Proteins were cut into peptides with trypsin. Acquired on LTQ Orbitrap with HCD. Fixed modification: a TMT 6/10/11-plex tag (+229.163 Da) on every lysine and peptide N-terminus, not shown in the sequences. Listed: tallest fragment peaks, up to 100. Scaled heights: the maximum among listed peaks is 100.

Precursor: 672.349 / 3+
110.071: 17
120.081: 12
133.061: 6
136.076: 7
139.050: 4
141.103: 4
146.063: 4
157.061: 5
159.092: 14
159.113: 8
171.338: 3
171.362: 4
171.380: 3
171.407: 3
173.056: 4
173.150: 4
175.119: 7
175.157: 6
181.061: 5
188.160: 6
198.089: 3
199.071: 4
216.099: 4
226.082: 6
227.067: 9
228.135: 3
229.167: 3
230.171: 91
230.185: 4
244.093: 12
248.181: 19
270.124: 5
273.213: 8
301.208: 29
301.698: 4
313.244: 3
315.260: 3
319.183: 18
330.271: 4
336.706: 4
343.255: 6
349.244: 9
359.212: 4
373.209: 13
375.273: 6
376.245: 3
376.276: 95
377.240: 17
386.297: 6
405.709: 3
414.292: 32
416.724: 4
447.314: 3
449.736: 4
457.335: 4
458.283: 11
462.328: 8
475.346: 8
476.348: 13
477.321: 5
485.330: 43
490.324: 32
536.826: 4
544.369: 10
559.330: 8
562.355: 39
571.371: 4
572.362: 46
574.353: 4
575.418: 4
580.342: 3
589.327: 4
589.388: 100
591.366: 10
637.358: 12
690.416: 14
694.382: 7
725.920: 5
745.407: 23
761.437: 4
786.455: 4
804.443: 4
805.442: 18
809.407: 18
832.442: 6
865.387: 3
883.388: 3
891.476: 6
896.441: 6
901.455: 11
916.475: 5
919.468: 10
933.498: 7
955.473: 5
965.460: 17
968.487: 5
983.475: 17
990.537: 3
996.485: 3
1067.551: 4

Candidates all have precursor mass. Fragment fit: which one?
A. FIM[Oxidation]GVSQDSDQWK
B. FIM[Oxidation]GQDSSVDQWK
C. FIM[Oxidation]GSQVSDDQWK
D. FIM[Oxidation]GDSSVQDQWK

D: FIM[Oxidation]GDSSVQDQWK. For the b and y ions, the match counts are 8 for A, 8 for B, 8 for C and 12 for D.

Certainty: 0.99
Fragment assignments: 376.276: y1, 562.355: y2, 690.416: y3, 805.442: y4, 933.498: y5, 377.240: b1, 490.324: b2, 637.358: b3, 694.382: b4, 809.407: b5, 896.441: b6, 983.475: b7, 916.475: y5-NH3, 745.407: b5-CH4SO, 832.442: b6-CH4SO, 919.468: b7-CH4SO, 965.460: b7-H2O, 349.244: a1, 462.328: a2, 955.473: a7, 120.081: imm(F), 159.092: imm(W), 230.171: whole tag